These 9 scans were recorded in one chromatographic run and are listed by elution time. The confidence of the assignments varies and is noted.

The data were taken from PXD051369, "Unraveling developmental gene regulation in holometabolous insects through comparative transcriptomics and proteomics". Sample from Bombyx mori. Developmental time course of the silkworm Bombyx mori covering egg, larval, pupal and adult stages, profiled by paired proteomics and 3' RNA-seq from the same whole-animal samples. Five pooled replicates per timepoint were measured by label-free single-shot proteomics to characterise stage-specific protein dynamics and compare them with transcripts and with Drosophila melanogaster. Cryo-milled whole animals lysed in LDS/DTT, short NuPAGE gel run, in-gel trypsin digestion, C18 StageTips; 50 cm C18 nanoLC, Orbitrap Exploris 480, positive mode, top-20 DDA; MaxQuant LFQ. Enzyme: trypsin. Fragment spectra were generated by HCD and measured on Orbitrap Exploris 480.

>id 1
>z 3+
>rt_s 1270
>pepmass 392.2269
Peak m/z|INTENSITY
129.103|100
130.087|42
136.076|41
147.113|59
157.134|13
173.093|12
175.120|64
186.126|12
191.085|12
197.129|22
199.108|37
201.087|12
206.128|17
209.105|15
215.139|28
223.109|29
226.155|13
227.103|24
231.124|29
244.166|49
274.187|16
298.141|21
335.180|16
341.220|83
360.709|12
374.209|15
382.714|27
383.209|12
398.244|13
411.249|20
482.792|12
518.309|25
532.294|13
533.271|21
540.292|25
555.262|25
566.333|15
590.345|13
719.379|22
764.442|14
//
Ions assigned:
m/z 129.10: y1-18
m/z 130.09: y1-17
m/z 147.11: y1
m/z 199.11: a2
m/z 226.16: y2-18
m/z 227.10: b2
m/z 244.17: y2
m/z 298.14: b3
m/z 341.22: y3
m/z 374.21: y7-17^2
m/z 764.44: y7
Proposed peptide: PEALTGKHPPK
Conf.: near certain
Close rivals: none found

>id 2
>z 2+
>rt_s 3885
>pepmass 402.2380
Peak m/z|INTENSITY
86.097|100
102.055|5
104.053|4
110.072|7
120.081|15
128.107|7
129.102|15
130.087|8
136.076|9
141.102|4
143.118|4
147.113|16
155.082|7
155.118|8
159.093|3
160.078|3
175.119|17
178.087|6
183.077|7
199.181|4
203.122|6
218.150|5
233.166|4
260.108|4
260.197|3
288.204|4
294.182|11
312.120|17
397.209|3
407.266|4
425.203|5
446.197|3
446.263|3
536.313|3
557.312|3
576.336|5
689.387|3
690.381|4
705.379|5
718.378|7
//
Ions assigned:
m/z 86.10: L/I immonium
m/z 102.06: E immonium
m/z 120.08: F immonium
m/z 129.10: y1-18
m/z 130.09: y1-17
m/z 147.11: y1
m/z 155.08: int. T(-18.01)A
m/z 294.18: y2
m/z 397.21: b4
m/z 407.27: y3
m/z 536.31: y4
m/z 690.38: y6
Proposed peptide: IT(-18.01)AELFK
Conf.: likely
Close rivals: ITAE(-18.01)LFK (long shot)

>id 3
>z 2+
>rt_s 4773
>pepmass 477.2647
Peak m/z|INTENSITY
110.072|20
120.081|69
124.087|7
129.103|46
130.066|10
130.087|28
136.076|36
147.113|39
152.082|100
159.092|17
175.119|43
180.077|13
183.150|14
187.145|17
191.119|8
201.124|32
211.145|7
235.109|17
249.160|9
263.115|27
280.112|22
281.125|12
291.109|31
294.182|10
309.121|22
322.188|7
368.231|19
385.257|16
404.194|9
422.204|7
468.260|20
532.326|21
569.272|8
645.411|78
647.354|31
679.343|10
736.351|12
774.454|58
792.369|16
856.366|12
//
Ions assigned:
m/z 110.07: H immonium
m/z 120.08: F immonium
m/z 152.08: a1
m/z 175.12: y1
m/z 180.08: b1
m/z 183.15: int. PI-28
m/z 211.15: int. PI
m/z 281.13: a2
m/z 291.11: b2-18
m/z 309.12: b2
m/z 368.23: y3-17
m/z 385.26: y3
m/z 404.19: b3-18
m/z 422.20: b3
m/z 468.26: precursor-18^2
m/z 532.33: y4
m/z 569.27: b4
m/z 645.41: y5
m/z 774.45: y6
Proposed peptide: (+42.01)-HELFPIR
Conf.: very likely
Close rivals: none found

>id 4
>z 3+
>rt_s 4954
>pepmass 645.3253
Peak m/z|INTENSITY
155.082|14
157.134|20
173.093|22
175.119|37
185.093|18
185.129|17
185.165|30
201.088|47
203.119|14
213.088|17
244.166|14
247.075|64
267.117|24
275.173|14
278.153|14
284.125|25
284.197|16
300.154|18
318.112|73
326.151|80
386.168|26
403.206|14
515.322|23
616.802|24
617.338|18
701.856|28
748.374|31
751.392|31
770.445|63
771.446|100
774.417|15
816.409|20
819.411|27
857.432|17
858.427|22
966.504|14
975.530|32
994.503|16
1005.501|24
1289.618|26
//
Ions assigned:
m/z 247.08: b2
m/z 278.15: y2
m/z 284.20: int. AIV
m/z 300.15: int. DAI
m/z 318.11: b3
m/z 616.80: y11^2
m/z 701.86: y13^2
m/z 751.39: y14^2
m/z 1289.62: y12
Proposed peptide: MDAIVIGPGLGREDETMK isolated at M+2
Conf.: very likely
Close rivals: none found

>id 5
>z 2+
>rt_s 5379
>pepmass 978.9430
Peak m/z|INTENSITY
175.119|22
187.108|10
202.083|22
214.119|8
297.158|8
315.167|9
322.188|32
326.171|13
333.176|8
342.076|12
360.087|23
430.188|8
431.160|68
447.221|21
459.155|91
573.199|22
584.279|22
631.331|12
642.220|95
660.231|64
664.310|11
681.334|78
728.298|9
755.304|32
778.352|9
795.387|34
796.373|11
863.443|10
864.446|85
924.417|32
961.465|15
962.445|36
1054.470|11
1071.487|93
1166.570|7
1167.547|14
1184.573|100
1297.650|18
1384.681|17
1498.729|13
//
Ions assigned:
m/z 202.08: int. NS
m/z 214.12: int. VN
m/z 315.17: y3-18
m/z 333.18: y3
m/z 342.08: b3-18
m/z 360.09: b3
m/z 431.16: a4
m/z 447.22: y4
m/z 459.16: b4
m/z 573.20: b5
m/z 584.28: y5
m/z 642.22: b6-18
m/z 660.23: b6
m/z 664.31: y6-17
m/z 681.33: y6
m/z 755.30: b7-18
m/z 778.35: y7-17
m/z 924.42: y8
m/z 1054.47: y9-17
m/z 1071.49: y9
m/z 1166.57: y10-18
m/z 1167.55: y10-17
m/z 1184.57: y10
m/z 1297.65: y11
m/z 1384.68: y12
m/z 1498.73: y13
Proposed peptide: C(+39.99)TDVNSIIFENPHNGEK
Conf.: likely
Close rivals: none found

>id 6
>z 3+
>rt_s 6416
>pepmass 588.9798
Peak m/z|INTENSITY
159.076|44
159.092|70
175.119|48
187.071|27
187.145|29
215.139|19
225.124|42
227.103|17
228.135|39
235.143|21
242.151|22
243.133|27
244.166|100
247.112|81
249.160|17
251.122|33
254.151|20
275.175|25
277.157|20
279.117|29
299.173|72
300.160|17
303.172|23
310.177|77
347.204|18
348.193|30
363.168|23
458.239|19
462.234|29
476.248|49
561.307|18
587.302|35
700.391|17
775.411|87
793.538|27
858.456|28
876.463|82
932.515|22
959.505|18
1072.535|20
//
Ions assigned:
m/z 228.14: b2
m/z 244.17: y2
m/z 299.17: b3
m/z 348.19: int. ALY
m/z 462.23: int. NALY
m/z 587.30: y5
m/z 700.39: y6
m/z 858.46: y8
m/z 959.51: y9
m/z 1072.54: y10-18
Proposed peptide: INALYVMTGTIDEVPK isolated at M+1
Conf.: very likely
Close rivals: none found

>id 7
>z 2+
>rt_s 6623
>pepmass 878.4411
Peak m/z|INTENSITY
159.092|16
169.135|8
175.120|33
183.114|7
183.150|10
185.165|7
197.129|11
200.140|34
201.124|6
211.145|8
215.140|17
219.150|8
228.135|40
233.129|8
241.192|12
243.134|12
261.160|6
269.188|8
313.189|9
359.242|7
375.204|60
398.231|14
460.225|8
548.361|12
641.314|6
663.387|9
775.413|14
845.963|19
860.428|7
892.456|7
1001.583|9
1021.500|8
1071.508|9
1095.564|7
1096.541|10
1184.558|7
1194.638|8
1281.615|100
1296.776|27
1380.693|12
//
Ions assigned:
m/z 169.14: int. VP-28
m/z 175.12: y1
m/z 197.13: int. VP
m/z 200.14: a2
m/z 228.14: b2
m/z 261.16: int. LF
m/z 375.20: b3
m/z 548.36: y4
m/z 641.31: y10^2
m/z 663.39: y5
m/z 892.46: y7
m/z 1021.50: y8
m/z 1184.56: y9
m/z 1281.62: y10
m/z 1380.69: y11
Proposed peptide: NLFVPYENDDFLIR isolated at M+1
Conf.: near certain
Close rivals: none found

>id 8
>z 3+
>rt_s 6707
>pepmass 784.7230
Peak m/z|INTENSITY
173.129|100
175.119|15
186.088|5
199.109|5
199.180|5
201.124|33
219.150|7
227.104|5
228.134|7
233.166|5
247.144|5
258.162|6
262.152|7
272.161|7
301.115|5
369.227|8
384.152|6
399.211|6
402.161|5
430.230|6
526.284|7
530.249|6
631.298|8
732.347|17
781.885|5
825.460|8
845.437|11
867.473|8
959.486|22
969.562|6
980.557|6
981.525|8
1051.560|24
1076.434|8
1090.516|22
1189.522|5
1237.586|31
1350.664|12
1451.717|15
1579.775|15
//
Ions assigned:
m/z 173.13: a2
m/z 175.12: y1
m/z 186.09: int. AN
m/z 201.12: b2
m/z 228.13: int. VQ
m/z 262.15: y2
m/z 272.16: b3
m/z 301.12: int. AND
m/z 399.21: y3
m/z 402.16: int. ANDT
m/z 430.23: int. NLTT
m/z 530.25: y4
m/z 631.30: y5
m/z 732.35: y6
m/z 781.89: y13-17^2
m/z 845.44: y7
m/z 1090.52: y9
m/z 1237.59: y10
m/z 1350.66: y11
m/z 1451.72: y12
m/z 1579.78: y13
Proposed peptide: SIANDTAVQTLFMNLTTMHSR isolated at M+1
Conf.: near certain
Close rivals: none found

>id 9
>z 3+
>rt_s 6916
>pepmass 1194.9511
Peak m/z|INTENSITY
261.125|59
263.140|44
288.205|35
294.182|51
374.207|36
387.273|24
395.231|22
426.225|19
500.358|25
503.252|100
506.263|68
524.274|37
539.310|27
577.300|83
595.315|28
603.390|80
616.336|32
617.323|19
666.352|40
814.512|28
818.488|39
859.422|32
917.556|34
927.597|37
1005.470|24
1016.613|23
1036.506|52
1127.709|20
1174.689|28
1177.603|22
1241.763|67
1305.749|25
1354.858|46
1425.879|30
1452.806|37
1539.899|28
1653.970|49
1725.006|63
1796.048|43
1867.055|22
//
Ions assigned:
m/z 261.13: b2
m/z 294.18: y2
m/z 374.21: b3
m/z 503.25: b4
m/z 603.39: y5
m/z 616.34: b5
m/z 818.49: y7
m/z 859.42: b7
m/z 917.56: y8
m/z 1016.61: y9
m/z 1174.69: y11
m/z 1305.75: y12
m/z 1452.81: y13
Proposed peptide: (+42.01)-AFIEINEEGAEAAAANAFAVVFMSAVVSQPLVFK
Conf.: toss-up
Close rivals: none found